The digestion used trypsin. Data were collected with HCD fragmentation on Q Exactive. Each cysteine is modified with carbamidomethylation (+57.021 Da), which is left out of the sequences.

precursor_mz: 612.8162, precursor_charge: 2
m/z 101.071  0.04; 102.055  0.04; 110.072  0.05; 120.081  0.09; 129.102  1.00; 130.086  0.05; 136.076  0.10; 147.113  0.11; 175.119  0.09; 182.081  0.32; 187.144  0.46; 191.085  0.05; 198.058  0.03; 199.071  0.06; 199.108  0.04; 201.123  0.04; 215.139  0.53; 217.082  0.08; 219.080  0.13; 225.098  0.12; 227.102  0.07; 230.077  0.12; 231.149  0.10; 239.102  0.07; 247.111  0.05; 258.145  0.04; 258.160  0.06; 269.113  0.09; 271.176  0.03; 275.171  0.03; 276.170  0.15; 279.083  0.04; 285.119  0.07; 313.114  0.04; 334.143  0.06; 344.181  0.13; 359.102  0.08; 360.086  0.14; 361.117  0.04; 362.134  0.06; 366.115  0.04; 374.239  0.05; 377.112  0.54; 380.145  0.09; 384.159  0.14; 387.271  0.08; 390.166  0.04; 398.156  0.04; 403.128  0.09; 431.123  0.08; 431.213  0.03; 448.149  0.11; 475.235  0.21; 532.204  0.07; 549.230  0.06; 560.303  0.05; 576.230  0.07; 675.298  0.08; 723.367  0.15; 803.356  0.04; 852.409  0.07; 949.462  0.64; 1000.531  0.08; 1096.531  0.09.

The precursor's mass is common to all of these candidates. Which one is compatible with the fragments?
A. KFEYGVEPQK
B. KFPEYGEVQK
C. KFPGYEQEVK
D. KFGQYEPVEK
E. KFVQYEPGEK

Which one? B, KFPEYGEVQK. Per candidate, the matched b and y ions number 6 for A, 10 for B, 6 for C, 5 for D and 5 for E.

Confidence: firm
Annotation: 147.11 is y1 | 275.17 is y2 | 374.24 is y3 | 560.30 is y5 | 723.37 is y6 | 852.41 is y7 | 949.46 is y8 | 475.24 is y8 2+ | 1096.53 is y9 | 276.17 is b2 | 129.10 is y1-H2O | 130.09 is y1-NH3 | 258.15 is y2-NH3 | 258.16 is b2-H2O | 390.17 is internal PEY | 576.23 is internal PEYGE | 675.30 is internal PEYGEV | 101.07 is imm Q | 102.06 is imm E | 120.08 is imm F | 136.08 is imm Y